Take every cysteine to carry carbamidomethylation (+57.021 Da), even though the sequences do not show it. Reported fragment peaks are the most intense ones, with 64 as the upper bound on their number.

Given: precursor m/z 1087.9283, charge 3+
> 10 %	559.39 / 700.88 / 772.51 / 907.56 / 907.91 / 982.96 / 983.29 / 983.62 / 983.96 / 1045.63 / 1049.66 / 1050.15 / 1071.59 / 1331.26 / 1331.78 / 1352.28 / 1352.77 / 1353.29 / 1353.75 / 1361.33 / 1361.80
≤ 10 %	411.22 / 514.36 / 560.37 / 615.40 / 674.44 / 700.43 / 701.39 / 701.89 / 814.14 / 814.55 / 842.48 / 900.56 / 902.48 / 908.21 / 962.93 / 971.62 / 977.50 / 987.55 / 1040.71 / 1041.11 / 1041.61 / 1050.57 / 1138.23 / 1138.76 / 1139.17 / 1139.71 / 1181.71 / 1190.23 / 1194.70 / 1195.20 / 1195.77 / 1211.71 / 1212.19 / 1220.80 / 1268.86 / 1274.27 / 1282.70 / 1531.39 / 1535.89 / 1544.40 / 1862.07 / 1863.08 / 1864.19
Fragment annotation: 559.39 [y(5)], 674.44 [y(6) +D], 900.56 [y(8) +PE], 987.55 [y(9) +S], 700.88 [y(13)++], 971.62 [y(18)++], 907.91 [y(25)+++], 983.29 [y(27)+++ +LL], 1531.39 [y(28)++ +D], 1862.07 [b(17)], 1138.23 [b(21)++], 1181.71 [b(22)++ +S], 1352.28 [b(25)++ +PED], 1544.40 [b(29)++], 1040.71 [y(19)-H2O++], 411.22 [b(4)-H2O], 902.48 [b(9)-H2O], 514.36 [a(5)], 1049.66 [b(10) or y(19)++], 560.37 [y(5) isotope]
Peptide: SIDLLPAIPEDRLVISESGIRSPEDVATLR
Conf.: probable, 90%
Competing matches: nothing close
Modified residues: none
Precursor mass error: +0.4 ppm
Intensity explained: 29%
Backbone bonds with an ion: 10 of 29
Source protein: Indole-3-glycerol phosphate synthase (trpC, A0A1E7YIZ4)
Residues: 204-233
Taxon: Acidithiobacillus caldus
Precursor neutral mass: 3260.763 Da
Stretches of unproven order: S1-I2, P6-R12, L13-E17, S18-R21, P23-E24, V26-L29

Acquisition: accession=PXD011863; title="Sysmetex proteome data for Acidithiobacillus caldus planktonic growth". Organism of origin: Acidithiobacillus caldus. Sample conditions: material: planktonic cells. The peptides come from proteins digested with trypsin. Spectrometer: LTQ Orbitrap Elite. Fragment tolerance: 0.5 m/z.